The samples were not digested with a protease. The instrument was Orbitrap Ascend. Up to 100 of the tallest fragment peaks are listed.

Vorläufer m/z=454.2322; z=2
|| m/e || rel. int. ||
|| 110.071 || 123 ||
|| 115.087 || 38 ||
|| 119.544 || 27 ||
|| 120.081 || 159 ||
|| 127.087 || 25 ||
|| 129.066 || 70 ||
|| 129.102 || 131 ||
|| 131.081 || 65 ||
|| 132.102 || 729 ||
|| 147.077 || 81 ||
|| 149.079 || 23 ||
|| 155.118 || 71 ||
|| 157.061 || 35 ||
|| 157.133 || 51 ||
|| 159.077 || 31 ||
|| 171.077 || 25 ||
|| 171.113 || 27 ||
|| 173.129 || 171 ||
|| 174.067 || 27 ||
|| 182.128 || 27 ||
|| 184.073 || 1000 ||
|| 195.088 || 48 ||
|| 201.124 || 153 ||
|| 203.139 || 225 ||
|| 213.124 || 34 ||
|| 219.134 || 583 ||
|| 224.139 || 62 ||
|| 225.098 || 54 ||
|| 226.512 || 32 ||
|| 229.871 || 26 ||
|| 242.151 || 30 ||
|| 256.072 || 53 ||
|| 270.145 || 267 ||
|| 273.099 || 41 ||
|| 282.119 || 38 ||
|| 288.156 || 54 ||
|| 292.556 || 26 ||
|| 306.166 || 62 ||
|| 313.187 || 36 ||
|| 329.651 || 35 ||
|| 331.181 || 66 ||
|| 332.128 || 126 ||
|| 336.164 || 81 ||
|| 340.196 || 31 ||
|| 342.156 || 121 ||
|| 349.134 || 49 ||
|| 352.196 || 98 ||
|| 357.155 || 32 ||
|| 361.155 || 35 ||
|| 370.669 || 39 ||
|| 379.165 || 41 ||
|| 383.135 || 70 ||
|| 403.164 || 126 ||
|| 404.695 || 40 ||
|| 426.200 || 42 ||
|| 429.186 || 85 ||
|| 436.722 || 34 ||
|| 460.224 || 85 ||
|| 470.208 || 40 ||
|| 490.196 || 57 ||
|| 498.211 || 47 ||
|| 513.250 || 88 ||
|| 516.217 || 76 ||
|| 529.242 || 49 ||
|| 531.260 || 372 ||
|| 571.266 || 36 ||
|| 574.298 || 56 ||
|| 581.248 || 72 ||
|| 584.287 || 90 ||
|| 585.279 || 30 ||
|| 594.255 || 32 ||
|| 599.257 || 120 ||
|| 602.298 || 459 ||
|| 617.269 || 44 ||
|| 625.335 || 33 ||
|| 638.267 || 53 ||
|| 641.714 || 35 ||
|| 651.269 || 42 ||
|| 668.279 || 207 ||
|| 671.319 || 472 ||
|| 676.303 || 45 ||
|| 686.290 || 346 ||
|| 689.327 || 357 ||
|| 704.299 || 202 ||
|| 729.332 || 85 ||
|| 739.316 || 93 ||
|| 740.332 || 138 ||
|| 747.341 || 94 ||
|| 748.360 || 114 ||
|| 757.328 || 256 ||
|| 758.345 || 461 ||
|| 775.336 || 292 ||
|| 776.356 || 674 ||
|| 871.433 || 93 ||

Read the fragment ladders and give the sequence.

The precursor at m/z 454.2322 with charge 2+ has a neutral mass of 906.450 Da.

y-ion ladder, read starting at the C-terminus, from H2O plus a proton (19.018):
y1 132.102: +113.084 = L/I
y2 219.134: +87.032 = S
y3 306.166: +87.032 = S
Delta (MH+ - last y): 601.29 = a gap that this step does not resolve

b-ion series, N-terminus onward, starting at 1.007 (a proton):
b(n) 331.181: +330.174 = a gap that this step does not resolve
b(n) 460.224: +129.043 = E
b(n) 531.260: +71.036 = A
b(n) 602.298: +71.038 = A
b(n) 689.327: +87.029 = S
b(n) 776.356: +87.029 = S
How far from the last b ion to MH+ minus water? 113.09 = L/I

Partial sequence: [330.174 Da]EAASSL. L is written for L/I.

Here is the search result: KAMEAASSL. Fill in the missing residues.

330.174 Da is KAM, whose residues add up to 330.173.
Its calculated mass is 906.448 Da, and the precursor gives 906.450.

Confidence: almost certain, 99%
Fragment ions: 132.102 is y1+; 219.134 is y2+; 306.166 is y3+; 331.181 is b3+; 460.224 is b4+; 531.260 is b5+; 602.298 is b6+; 689.327 is b7+; 776.356 is b8+; 201.124 is y2-H2O+; 288.156 is y3-H2O+; 182.128 is b2-H2O+; 513.250 is b5-H2O+; 584.287 is b6-H2O+; 671.319 is b7-H2O+; 336.164 is b7-H2O++; 758.345 is b8-H2O+; 574.298 is a6+; 131.081 is AS-CO internal; 159.077 is AS internal; 332.128 is AME internal; 403.164 is AMEA internal